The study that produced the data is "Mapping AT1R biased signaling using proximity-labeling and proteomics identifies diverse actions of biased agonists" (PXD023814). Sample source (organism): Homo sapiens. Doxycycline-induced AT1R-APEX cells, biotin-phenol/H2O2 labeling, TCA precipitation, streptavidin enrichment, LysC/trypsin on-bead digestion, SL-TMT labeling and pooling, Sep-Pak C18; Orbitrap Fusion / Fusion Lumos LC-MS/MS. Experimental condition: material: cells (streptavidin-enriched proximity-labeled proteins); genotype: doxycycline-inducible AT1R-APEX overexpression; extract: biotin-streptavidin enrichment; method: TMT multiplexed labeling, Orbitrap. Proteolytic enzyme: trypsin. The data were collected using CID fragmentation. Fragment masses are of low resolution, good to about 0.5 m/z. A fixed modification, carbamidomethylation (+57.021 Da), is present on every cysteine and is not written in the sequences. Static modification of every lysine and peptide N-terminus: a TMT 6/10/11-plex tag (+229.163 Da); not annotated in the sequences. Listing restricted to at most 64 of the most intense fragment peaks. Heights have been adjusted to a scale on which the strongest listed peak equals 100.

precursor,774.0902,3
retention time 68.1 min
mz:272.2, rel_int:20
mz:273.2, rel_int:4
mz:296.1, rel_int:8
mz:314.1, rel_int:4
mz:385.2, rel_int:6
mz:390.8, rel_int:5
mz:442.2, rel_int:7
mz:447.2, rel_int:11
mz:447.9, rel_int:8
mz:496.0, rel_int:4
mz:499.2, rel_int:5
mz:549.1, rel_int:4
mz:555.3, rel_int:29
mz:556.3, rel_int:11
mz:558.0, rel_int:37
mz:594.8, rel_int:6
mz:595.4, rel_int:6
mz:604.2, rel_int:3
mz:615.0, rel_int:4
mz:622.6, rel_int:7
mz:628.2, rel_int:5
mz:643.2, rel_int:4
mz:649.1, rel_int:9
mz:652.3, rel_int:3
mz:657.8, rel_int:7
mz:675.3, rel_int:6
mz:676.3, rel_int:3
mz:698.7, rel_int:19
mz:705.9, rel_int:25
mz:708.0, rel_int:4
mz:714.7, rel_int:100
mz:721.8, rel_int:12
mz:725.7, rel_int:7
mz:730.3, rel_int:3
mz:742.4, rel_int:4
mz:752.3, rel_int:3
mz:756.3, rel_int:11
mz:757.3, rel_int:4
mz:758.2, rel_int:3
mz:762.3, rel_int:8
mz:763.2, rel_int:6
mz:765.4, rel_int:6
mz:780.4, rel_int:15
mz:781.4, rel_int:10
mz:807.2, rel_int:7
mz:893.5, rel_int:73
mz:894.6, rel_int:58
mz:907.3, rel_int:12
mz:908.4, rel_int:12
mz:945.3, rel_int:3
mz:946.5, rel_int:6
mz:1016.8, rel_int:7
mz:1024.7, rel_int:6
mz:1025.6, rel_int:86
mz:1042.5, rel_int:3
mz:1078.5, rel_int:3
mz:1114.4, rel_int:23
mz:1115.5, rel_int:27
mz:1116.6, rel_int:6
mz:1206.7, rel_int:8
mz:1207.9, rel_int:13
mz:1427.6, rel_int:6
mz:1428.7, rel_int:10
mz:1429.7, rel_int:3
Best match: VLLPQLPSEPTCQENLPR (high)
Modified residues: only the fixed ones | Formula: C99[13C]4H171N26[15N]O31S | Calculated mass: 2319.2460 Da | Explained intensity: 46% | Neutral mass: 2319.249 Da | Termini: one end was not made by the enzyme | Order taken from the database: V1-L2, P4-Q5, P7-E9, P10-C12, P17-R18
Peak assignments: y2 272.2, y3 385.2, b2 442.2, b6++ 447.2, y4 499.2, b3 555.3, b3 isotope 556.3, y9++ 558.0, b9-H2O++ 594.8, y5 628.2, y12++ 714.7, y6 756.3, y6 isotope 757.3, y13-NH3++ or y13-H2O++ 762.3, b5 780.4, b6 893.5, y9 1114.4, b9 1206.7, y12 1427.6